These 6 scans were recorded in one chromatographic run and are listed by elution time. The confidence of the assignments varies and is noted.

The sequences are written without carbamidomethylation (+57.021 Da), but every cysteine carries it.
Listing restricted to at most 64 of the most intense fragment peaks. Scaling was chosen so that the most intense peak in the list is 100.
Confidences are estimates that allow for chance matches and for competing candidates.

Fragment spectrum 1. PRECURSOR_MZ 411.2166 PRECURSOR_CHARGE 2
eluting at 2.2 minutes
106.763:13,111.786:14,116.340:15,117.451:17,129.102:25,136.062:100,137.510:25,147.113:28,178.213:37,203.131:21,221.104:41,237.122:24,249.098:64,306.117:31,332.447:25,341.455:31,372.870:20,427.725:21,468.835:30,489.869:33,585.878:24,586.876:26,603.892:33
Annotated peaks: nothing assigned
Potential peptides: unassigned

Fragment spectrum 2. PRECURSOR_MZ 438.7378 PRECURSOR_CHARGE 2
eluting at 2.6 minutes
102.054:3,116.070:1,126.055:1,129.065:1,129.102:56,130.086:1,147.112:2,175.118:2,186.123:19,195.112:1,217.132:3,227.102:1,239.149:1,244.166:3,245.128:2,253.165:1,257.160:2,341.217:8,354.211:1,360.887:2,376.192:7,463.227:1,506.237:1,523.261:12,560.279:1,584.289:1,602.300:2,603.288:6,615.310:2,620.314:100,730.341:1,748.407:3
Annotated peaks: 175.118 -> y1 +R, 376.192 -> y4 +GSG, 523.261 -> y5 +F, 620.314 -> y6 +P, 748.407 -> y7 +K, 129.065 -> b2 +AG, 257.160 -> b3 +K, 354.211 -> b4 +P, 506.237 -> y5-NH3, 602.300 -> y6-H2O, 603.288 -> y6-NH3, 239.149 -> b3-H2O, 186.123 -> internal GK, 217.132 -> internal PF-CO, 245.128 -> internal PF
Potential peptides:
- AGKPFGSGR	95%
PTMs: none | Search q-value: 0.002

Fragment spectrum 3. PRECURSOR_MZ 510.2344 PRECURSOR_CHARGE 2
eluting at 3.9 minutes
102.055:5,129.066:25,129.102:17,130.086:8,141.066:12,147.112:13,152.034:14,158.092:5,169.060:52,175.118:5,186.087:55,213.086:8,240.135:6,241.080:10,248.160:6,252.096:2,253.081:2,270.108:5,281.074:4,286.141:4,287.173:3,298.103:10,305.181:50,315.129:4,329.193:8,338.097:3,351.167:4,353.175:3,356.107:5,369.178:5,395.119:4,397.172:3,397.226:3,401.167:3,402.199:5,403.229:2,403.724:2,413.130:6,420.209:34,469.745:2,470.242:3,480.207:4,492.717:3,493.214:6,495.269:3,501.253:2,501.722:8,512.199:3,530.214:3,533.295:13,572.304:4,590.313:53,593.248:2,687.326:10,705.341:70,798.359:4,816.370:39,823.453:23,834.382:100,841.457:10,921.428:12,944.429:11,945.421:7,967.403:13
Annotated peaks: nothing assigned
Potential peptides: none found

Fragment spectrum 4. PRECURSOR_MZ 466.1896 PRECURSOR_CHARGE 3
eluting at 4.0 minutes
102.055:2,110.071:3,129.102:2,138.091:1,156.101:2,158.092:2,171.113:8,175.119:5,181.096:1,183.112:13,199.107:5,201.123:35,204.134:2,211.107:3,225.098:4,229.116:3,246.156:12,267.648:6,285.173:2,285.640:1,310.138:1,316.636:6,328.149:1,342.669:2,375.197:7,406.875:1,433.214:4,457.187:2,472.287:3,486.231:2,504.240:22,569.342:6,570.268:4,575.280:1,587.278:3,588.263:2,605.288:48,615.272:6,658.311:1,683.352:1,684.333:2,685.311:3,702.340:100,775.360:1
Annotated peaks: nothing assigned
Potential peptides: unidentified

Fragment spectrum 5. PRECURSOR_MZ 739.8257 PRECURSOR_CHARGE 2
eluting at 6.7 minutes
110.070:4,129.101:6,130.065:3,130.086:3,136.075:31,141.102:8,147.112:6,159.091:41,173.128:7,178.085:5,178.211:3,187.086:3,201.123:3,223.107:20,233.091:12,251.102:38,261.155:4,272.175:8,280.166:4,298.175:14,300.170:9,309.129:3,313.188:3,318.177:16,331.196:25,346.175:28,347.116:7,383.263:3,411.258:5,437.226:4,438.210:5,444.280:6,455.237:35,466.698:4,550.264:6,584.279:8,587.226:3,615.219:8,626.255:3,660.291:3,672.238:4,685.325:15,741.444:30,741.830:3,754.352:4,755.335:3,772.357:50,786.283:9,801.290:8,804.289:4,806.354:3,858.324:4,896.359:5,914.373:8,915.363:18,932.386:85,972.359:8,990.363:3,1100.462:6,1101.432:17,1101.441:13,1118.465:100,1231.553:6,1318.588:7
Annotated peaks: nothing assigned
Potential peptides: none found

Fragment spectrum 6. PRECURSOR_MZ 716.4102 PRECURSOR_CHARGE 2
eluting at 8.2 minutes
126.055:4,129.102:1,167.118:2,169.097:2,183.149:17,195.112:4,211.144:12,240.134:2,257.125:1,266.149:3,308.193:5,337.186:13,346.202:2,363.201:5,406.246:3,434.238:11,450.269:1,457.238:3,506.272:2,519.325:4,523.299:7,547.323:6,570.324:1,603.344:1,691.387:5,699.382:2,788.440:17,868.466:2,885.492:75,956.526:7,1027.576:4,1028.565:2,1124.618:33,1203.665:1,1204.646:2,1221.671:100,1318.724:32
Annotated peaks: nothing assigned
Potential peptides: none found

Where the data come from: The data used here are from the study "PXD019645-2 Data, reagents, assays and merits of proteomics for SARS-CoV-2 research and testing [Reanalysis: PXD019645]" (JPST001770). Peptides were produced with trypsin as the protease. The experiment used Orbitrap Fusion Lumos as its mass spectrometer.